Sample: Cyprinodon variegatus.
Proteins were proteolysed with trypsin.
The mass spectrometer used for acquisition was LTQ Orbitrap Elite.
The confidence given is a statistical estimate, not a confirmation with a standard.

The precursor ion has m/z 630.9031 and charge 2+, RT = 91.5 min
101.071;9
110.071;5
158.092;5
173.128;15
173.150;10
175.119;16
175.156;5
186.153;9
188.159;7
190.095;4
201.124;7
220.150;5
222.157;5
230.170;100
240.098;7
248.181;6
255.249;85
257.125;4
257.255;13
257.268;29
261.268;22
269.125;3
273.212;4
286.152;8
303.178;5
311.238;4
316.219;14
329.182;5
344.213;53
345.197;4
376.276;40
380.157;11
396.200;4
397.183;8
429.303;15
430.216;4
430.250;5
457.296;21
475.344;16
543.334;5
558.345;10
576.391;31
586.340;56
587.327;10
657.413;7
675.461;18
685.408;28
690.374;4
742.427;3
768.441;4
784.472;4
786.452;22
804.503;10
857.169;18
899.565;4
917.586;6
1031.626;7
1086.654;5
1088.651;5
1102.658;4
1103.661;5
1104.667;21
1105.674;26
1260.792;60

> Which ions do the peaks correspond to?
376.276 y1
475.344 y2
576.391 y3
675.461 y4
804.503 y5
917.586 y6
344.213 b1
457.296 b2
586.340 b3
685.408 b4
786.452 b5
768.441 b5-H2O
316.219 a1
429.303 a2
558.345 a3
657.413 a4
1260.792 parent
230.170 intact tag

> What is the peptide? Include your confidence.
[TMT6plex]-NLEVTVK[TMT6plex] (confident)

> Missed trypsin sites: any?
It has none.

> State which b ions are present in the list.
b1, b2, b3, b4 and b5.

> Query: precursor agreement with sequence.
The error is +4.9 ppm relative to the theoretical m/z of 630.9000.